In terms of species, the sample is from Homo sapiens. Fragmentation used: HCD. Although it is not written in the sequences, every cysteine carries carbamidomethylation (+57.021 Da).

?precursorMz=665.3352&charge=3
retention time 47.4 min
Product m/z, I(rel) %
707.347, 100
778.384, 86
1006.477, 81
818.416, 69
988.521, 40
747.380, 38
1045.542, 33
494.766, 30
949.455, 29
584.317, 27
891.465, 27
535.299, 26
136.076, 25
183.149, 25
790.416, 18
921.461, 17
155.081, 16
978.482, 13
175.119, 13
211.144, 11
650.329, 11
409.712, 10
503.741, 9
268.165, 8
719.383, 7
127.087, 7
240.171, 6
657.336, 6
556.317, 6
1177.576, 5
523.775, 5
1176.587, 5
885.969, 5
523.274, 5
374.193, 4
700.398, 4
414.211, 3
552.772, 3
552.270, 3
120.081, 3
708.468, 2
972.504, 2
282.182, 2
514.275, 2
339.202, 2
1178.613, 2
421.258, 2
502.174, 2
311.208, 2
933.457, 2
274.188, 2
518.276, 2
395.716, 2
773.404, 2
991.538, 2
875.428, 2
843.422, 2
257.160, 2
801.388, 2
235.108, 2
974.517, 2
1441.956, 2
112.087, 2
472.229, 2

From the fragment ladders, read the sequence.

The neutral mass calculated from the precursor m/z 665.3352 and charge 3+ is 1992.984 Da.

Take water plus a proton (19.018) as the start and read the y series from the C-terminus:
y1 175.119: +156.101 = R
y2 274.188: +99.069 = V
y3 421.258: +147.070 = F
y4 535.299: +114.041 = N
y5 650.329: +115.030 = D
y6 707.347: +57.018 = G
y7 778.384: +71.037 = A
y8 891.465: +113.081 = L/I
y9 988.521: +97.056 = P
y10 1045.542: +57.021 = G
y11 1176.587: +131.045 = M
Subtract the last y ion from the whole peptide (MH+): 817.40 = an unassigned stretch

Here is the b series, read from the N-terminus and starting from a proton (1.007):
b? 414.211: +413.204 = an unassigned stretch
b? 584.317: +170.106 = possibly A + V, or G + L/I
b? 747.380: +163.063 = Y
b? 818.416: +71.036 = A
b? 949.455: +131.039 = M
b? 1006.477: +57.022 = G

These singly charged ions give only part of the sequence: [413.204 Da][170.106 Da]YAMGPLAGDNFVR. L is written for L/I.

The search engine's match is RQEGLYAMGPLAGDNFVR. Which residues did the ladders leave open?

413.204: RQE, 413.202 by calculation
170.106: GL, 170.106 by calculation
Whole peptide: calculated 1992.984 Da, measured 1992.984.

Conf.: almost certain, 99%
Annotation: 175.119 y1+, 274.188 y2+, 421.258 y3+, 535.299 y4+, 650.329 y5+, 707.347 y6+, 778.384 y7+, 891.465 y8+, 988.521 y9+, 494.766 y9++, 1045.542 y10+, 523.274 y10++, 1176.587 y11+, 414.211 b3+, 584.317 b5+, 747.380 b6+, 374.193 b6++, 818.416 b7+, 409.712 b7++, 949.455 b8+, 1006.477 b9+, 503.741 b9++, 552.270 b10++, 257.160 y2-NH3+, 518.276 y4-NH3+, 514.275 y10-H2O++, 801.388 b7-NH3+, 556.317 a5+, 719.383 a6+, 790.416 a7+, 921.461 a8+, 978.482 a9+, 127.087 GP-CO internal, 155.081 GP internal, 183.149 PL-CO internal, 211.144 PL internal, 235.108 YA internal, 268.165 GPL internal, 282.182 PLA internal, 339.202 GPLA internal, 112.087 imm. R-NH3, 120.081 imm. F, 136.076 imm. Y, 523.775 y10++ M+1, 552.772 b10++ M+1